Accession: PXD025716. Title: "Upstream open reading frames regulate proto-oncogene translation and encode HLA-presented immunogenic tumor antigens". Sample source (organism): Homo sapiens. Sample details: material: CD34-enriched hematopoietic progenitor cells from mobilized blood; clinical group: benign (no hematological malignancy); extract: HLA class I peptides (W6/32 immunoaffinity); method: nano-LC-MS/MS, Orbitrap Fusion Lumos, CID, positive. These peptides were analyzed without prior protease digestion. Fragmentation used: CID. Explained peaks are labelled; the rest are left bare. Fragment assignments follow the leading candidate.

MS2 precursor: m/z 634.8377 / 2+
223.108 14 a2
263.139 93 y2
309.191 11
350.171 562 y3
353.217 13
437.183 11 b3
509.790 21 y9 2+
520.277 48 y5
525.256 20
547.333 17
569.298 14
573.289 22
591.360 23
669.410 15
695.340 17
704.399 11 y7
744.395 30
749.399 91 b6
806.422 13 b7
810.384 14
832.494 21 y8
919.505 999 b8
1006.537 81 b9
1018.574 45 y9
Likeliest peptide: SYWKALGISPF
Est. probability: 99%
Modifications: none | Calculated mass: 1267.6601 Da | Order not shown by the fragments: S1-Y2, A5-L6, P10-F11